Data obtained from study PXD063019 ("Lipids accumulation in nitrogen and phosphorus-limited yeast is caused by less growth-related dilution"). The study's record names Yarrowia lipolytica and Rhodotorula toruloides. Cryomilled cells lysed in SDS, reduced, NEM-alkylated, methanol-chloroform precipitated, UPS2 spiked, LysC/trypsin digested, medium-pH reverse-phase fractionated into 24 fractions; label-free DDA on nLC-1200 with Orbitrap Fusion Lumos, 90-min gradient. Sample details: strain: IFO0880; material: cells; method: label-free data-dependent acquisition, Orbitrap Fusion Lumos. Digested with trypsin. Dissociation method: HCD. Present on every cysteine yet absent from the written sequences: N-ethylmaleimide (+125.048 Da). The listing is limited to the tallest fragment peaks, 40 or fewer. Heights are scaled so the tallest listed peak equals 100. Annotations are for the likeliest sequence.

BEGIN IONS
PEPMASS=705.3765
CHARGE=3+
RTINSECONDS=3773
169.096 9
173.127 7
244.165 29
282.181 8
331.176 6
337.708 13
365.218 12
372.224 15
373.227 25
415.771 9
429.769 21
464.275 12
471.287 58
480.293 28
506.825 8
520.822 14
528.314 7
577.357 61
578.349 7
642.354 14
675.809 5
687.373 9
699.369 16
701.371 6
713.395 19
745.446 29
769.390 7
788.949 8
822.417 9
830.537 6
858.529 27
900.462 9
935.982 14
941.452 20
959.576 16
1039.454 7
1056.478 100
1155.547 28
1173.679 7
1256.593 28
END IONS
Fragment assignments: y2+ +PK 244.165; y4+ +GA 372.224; y5+ +V 471.287; y6+ +G 528.314; y7+ +N 642.354; y8+ +A 713.395; y9+ +C 941.452; y10+ +D 1056.478; y11+ +V 1155.547; y12+ +T 1256.593; y15++ +PAL 769.390; b4+ 464.275; b5+ +L 577.357; b6++ +P 337.708; b7+ +A 745.446; b7++ 373.227; b8+ +L 858.529; b8++ 429.769; b9+ +T 959.576; b9++ 480.293; b11+ +VD 1173.679; b12++ +C 701.371; b15++ +ANG 822.417; b17++ +VG 900.462; b18++ +A 935.982; y10-NH3+ 1039.454; b10-H2O++ 520.822; a8+ 830.537; precursor-H2O+++ 699.369; int PA 169.096; int LPA 282.181
ID: GRHLLPALTVDCANGVGAPK
Estimated confidence: confident, 99%
Elemental formula: C92H152N28O27S
Monoisotopic mass: 2113.1102 Da
Matched intensity: 90%
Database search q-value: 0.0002
Observed mass: 2113.108 Da
Residues whose order the peaks leave open: G1-L4, P19-K20